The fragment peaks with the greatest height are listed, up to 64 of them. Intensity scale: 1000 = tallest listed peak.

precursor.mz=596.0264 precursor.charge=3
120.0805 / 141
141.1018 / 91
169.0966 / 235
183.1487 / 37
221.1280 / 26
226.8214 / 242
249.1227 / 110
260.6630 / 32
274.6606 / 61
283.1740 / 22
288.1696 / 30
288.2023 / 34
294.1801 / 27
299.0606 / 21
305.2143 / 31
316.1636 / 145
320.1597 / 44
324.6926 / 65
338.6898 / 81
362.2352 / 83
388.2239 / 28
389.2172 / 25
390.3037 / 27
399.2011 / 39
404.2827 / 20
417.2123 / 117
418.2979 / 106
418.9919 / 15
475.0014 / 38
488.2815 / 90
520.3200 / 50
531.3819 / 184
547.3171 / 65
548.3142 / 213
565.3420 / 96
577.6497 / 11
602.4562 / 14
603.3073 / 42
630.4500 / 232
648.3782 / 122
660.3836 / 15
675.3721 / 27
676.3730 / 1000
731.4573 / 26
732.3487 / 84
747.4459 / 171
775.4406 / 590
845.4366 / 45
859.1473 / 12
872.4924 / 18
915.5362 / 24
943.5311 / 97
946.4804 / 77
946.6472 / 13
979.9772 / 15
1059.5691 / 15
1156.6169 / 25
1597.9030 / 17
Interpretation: [TMTpro]-ILVPLTIEDAQ[Deamidated]IR, 0.98
Error: +0.1 ppm
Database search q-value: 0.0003
Precursor neutral mass: 1785.057 Da
Stretches of unproven order: A10-Q11, I12-R13
Ions assigned: 676.3730: y12-NH3 2+, 630.4500: b3, 531.3819: b2, 418.2979: b1, 488.2815: y4, 732.3487: y6, 946.4804: y8, 845.4366: y7, 603.3073: y5, 288.2023: y2, 305.2143: tag ion, 390.3037: a1, 1156.6169: y10, 1059.5691: y9, 602.4562: a3

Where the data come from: Proteins were digested with trypsin. Instrument used: Orbitrap Fusion Lumos.